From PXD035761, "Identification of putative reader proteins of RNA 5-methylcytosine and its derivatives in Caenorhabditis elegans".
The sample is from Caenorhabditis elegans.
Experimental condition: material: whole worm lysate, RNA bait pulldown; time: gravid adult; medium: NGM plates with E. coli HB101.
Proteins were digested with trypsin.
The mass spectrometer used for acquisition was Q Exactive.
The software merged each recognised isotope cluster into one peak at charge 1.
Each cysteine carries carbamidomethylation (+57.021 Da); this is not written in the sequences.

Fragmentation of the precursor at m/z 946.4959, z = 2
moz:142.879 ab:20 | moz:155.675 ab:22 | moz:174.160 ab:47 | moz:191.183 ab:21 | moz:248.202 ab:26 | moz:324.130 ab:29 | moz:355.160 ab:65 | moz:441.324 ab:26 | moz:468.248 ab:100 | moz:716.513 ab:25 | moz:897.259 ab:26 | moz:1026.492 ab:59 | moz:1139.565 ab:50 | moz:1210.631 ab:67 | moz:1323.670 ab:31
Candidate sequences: {"LTPEQLAIGEQMIYSAK": 0.90}
Modified residues: none
Formula: C84H138N20O27S
Theoretical neutral mass: 1890.9761 Da
Backbone bonds with an ion: 4 of 16
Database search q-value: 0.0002
Stretches of unproven order: L1-L6, G9-I13, Y14-K17
Ion assignments:
468.25: y4
1026.49: y9
1139.57: y10
1210.63: y11
355.16: int PEQ